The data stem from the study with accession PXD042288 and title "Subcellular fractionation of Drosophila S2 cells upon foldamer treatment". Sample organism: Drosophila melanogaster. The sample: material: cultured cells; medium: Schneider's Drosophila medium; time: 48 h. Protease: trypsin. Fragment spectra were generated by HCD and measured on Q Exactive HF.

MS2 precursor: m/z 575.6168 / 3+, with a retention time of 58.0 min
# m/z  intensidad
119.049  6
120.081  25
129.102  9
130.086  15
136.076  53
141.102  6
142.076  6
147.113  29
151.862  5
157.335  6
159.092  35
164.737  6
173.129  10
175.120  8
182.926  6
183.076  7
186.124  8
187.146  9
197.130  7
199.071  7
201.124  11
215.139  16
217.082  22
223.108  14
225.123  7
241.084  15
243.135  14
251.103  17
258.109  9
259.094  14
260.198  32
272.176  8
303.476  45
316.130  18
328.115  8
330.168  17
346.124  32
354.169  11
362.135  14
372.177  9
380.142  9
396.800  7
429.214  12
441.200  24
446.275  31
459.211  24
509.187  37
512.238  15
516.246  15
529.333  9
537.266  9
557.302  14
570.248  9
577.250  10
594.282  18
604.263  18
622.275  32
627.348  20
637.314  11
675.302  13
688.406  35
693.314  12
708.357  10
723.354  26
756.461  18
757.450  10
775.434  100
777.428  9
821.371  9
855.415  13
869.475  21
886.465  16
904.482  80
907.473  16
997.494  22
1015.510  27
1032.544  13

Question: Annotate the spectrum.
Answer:
| m/z | ion |
|---|---|
| 775.434 | y6 |
| 904.482 | y7 |
| 136.076 | imm(Y) |
| 509.187 | b4 |
| 159.092 | imm(W) |
| 688.406 | y5 |
| 346.124 | int. SEE |
| 622.275 | b5 |
| 260.198 | y2 |
| 446.275 | y3 |
| 147.113 | y1 |
| 1015.510 | y8-NH3 |
| 459.211 | int. SEEL |
| 217.082 | int. SE |
| 316.130 | int. EW |
| 594.282 | a5 |
| 604.263 | b5-H2O |
| 330.168 | int. ESL |
| 251.103 | b2 |
| 215.139 | int. EL-CO |
| 886.465 | y7-H2O |
| 516.246 | int. SLEW |
| 130.086 | y1-NH3 |
| 241.084 | int. EE-H2O |
| 362.135 | b3-H2O |
| 243.135 | int. EL |
| 223.108 | a2 |
| 259.094 | int. EE |
| 557.302 | y4-H2O |
| 675.302 | b6-H2O |
| 1032.544 | y8 |
| 429.214 | int. LEW |
| 693.314 | b6 |
| 201.124 | int. SL |
| 354.169 | int. EEL-H2O |
| 173.129 | int. SL-CO |
| 372.177 | int. EEL |
| 380.142 | b3 |
| 821.371 | b7 |
| 129.102 | y1-H2O |
| 258.109 | int. QE |
| 328.115 | int. SEE-H2O |
| 225.123 | int. EL-H2O |
| 199.071 | int. SE-H2O |

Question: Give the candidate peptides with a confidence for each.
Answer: YSEELAQESLEWIK
Chance of being right: 99%

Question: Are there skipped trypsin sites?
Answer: No, none.